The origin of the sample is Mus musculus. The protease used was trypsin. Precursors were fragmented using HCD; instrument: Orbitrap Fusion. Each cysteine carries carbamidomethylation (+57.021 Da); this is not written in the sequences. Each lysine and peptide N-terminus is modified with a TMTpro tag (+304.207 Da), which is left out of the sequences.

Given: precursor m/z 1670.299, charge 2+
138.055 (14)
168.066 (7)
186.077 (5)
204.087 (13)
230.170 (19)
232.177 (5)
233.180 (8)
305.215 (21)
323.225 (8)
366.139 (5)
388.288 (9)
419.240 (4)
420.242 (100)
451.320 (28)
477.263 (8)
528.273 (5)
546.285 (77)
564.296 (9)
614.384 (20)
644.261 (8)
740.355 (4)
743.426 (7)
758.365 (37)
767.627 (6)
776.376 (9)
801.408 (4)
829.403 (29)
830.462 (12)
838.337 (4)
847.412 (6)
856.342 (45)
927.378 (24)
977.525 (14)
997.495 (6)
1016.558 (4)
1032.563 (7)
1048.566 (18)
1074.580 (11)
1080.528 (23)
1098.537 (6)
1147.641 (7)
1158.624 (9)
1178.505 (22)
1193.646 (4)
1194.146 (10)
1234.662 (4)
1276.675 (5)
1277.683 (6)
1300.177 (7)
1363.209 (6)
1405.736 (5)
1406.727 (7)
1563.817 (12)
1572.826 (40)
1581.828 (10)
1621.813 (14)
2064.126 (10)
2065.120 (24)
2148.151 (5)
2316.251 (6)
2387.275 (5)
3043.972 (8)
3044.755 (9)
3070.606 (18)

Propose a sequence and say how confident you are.
DGS(+79.97)PDAPAT(+79.97)PEKEEVAFSEYK
Probability correct: 0.99

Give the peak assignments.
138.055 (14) [unknown]
168.066 (7) [unknown]
186.077 (5) [unknown]
204.087 (13) [unknown]
230.170 (19) [unknown]
232.177 (5) [unknown]
233.180 (8) [unknown]
305.215 (21) [cleaved tag]
323.225 (8) [unknown]
366.139 (5) [unknown]
388.288 (9) [unknown]
419.240 (4) [unknown]
420.242 (100) [b1]
451.320 (28) [y1]
477.263 (8) [b2]
528.273 (5) [unknown]
546.285 (77) [b3-H3PO4]
564.296 (9) [unknown]
614.384 (20) [y2]
644.261 (8) [b3]
740.355 (4) [unknown]
743.426 (7) [y3]
758.365 (37) [b5-H3PO4]
767.627 (6) [unknown]
776.376 (9) [unknown]
801.408 (4) [unknown]
829.403 (29) [b6-H3PO4]
830.462 (12) [y4]
838.337 (4) [b5-H2O]
847.412 (6) [unknown]
856.342 (45) [b5]
927.378 (24) [b6]
977.525 (14) [y5]
997.495 (6) [b8-H3PO4]
1016.558 (4) [internal PEKEEV]
1032.563 (7) [y12 2+]
1048.566 (18) [y6]
1074.580 (11) [unknown]
1080.528 (23) [unknown]
1098.537 (6) [unknown]
1147.641 (7) [y7]
1158.624 (9) [unknown]
1178.505 (22) [b9-H3PO4]
1193.646 (4) [y16-H3PO4 2+]
1194.146 (10) [y16-H3PO4 2+ iso1]
1234.662 (4) [unknown]
1276.675 (5) [y8]
1277.683 (6) [y8 iso1]
1300.177 (7) [unknown]
1363.209 (6) [unknown]
1405.736 (5) [unknown]
1406.727 (7) [unknown]
1563.817 (12) [unknown]
1572.826 (40) [unknown]
1581.828 (10) [unknown]
1621.813 (14) [unknown]
2064.126 (10) [y12]
2065.120 (24) [y12 iso1]
2148.151 (5) [unknown]
2316.251 (6) [unknown]
2387.275 (5) [unknown]
3043.972 (8) [unknown]
3044.755 (9) [unknown]
3070.606 (18) [unknown]

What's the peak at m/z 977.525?
m/z: 977.525 | Ion: y5 | Description: the last 5 residues (FSEYK), charge 1+

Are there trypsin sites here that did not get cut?
1, on the C-terminal side of K12.

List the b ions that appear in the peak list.
b1, b2, b3, b5 and b6.